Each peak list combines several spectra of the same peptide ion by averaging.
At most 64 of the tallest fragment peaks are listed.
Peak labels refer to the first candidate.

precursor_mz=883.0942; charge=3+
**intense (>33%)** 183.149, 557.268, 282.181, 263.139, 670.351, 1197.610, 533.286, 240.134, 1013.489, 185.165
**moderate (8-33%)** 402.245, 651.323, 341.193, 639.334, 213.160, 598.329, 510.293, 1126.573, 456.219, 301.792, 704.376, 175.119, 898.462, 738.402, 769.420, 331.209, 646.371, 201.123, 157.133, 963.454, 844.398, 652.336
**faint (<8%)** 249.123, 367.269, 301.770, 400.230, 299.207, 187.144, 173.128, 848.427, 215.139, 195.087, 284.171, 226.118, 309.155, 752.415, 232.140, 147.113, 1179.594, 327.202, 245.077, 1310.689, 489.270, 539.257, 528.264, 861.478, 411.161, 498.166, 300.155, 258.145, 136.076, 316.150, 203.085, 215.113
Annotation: 147.113 (y1); 284.171 (y2); 341.193 (y3); 456.219 (y4); 557.268 (y5); 670.351 (y6); 769.420 (y7); 898.462 (y8); 1013.489 (y9); 1126.573 (y10); 1197.610 (y11); 1310.689 (y12); 704.376 (y13++); 539.257 (y5-H2O); 652.336 (y6-H2O); 1179.594 (y11-H2O); 282.181 (int(PIA)); 300.155 (int(ALD)); 411.161 (int(TDGH)); 510.293 (int(PIALD)); 639.334 (int(PIALDE)); 136.076 (Imm-Y)
Candidates, best first: {"S(+79.97)IYFRRGS(+79.97)LPIALDEVITDGHK": "40%", "S(+79.97)IY(+79.97)FRRGSLPIALDEVITDGHK": "30%", "SIY(+79.97)FRRGS(+79.97)LPIALDEVITDGHK": "25%"}
Same sequence; the site is what is uncertain.

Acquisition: Organism(s): Escherichia coli. The experiment used HCD for fragmentation.